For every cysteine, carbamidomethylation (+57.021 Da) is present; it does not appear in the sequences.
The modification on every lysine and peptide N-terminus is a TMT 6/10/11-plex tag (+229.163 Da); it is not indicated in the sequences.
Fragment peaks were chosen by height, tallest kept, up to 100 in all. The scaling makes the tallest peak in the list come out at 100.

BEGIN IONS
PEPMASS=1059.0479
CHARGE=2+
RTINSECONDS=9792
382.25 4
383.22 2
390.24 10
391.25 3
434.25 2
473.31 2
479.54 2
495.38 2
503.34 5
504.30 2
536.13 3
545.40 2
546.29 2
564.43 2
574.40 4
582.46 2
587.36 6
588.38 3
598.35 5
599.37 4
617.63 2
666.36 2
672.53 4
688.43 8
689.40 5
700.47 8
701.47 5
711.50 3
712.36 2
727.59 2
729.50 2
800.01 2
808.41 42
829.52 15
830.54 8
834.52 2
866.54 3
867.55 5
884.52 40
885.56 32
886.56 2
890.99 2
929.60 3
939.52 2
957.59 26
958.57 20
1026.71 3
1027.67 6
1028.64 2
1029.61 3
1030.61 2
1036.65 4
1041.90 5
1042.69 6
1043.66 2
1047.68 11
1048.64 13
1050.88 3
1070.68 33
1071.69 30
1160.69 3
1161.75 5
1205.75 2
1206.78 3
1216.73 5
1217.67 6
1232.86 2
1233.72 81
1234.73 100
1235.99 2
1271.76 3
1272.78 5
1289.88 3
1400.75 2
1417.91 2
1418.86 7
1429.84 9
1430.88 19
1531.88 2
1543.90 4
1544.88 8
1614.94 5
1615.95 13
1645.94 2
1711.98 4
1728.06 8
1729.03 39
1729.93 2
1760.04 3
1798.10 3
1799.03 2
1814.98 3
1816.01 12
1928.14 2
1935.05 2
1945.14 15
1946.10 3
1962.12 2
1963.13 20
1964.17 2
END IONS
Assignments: b_8 (1233.72); y_8 (884.52); b_7 (1070.68); b_6 (957.59); b_6 isotope (958.57); b_15-NH3 (1945.14); b_5 (829.52); y_9 (1047.68); y_3 (390.24); b_10 (1429.84); b_13 (1728.06); b_5 isotope (830.54); y_6 (688.43); b_4 (700.47); a_7 (1042.69); b_3 (587.36); y_4 (503.34); b_12 (1614.94); y_8-NH3 (867.55); b_8-NH3 (1216.73); y_6 isotope (689.40); a_4 (672.53); y_5 (574.40); b_11 (1543.90); b_15-NH3 isotope (1946.10); b_14 (1814.98); y_8-H2O (866.54); y_11-NH3 (1271.76); a_6 (929.60); y_10 (1160.69); b_3 isotope (588.38); b_14-NH3 (1798.10); y_3 isotope (391.25); y_9-H2O (1029.61); b_14-NH3 isotope (1799.03); y_12 (1417.91); y_4 isotope (504.30); b_15 (1962.12); b_2 (473.31); b_6-H2O (939.52)
Call: ENNIEQIYPVNAISFH (confidence 0.99)
Formula: C93[13C]4H146N23[15N]O29
Theoretical neutral mass: 2116.0792 Da
Error: +1.0 ppm
Matched intensity: 45%
Bonds covered: 13 of 15
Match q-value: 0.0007
Protein's organism: Homo sapiens
Precursor neutral mass: 2116.081 Da
Residues the ladder does not order: E1-N2, P9-V10

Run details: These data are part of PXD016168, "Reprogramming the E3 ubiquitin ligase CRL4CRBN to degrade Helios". The sample was taken from Homo sapiens. Experimental condition: run type: fraction series; strain: Jurkat; material: cells; health: T-cell acute lymphoblastic leukemia cell line; time: 4 hours; tmt channels: vehicle (DMSO) x3, ALV1 1 µM, ALV2 1 µM; fraction: 18. Digestion was done with trypsin. Spectra from Orbitrap Fusion Lumos, fragmentation method CID. Fragments were measured at unit resolution, so match them within 0.5 m/z.